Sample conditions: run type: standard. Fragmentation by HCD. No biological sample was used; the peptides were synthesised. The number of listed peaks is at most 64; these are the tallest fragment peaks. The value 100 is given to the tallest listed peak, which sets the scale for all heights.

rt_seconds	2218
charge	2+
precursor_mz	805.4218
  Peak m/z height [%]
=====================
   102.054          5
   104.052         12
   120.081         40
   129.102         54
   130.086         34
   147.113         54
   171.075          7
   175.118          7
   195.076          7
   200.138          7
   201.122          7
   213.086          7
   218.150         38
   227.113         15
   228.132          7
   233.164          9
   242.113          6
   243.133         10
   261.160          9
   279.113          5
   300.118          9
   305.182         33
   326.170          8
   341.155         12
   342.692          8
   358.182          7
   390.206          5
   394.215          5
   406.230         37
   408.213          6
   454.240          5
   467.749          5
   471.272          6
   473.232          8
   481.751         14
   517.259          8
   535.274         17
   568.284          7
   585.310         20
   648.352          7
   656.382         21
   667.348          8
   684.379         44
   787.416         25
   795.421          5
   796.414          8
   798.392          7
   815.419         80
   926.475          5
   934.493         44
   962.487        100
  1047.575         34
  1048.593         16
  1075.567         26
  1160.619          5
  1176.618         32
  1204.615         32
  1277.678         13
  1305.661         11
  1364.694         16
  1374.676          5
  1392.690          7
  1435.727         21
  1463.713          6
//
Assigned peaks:
Imm-E 102.054
Imm-M 104.052
Imm-F 120.081
y1-H2O 129.102
y1-NH3 130.086
y1 147.113
y2-H2O 200.138
y2-NH3 201.122
y2 218.150
b2-NH3 227.113
int NL 228.132
int FI-CO 233.164
int IE 243.133
int FI 261.160
y3 305.182
b3-NH3 341.155
b3 358.182
int FIE 390.206
y4 406.230
b7++ 408.213
b4-NH3 454.240
b4 471.272
b8-NH3++ 473.232
b8++ 481.751
y5-H2O 517.259
y5 535.274
b5-NH3 568.284
b5 585.310
y6 648.352
a6 656.382
b6-NH3 667.348
b6 684.379
y7 795.421
p-H2O++ 796.414
b7-NH3 798.392
b7 815.419
a8 934.493
b8 962.487
a9 1047.575
b9 1075.567
a10 1176.618
b10 1204.615
b11 1305.661
a12 1364.694
b12-H2O 1374.676
b12 1392.690
Potential peptides:
1. SRNLNVMFIETSAK, 99%
Modified residues: none | Chemical formula: C69H116N20O22S | Error: -0.2 ppm | Share of listed intensity explained: 85% | Measured neutral mass: 1608.829 Da | Residues the ladder does not order: S1-N3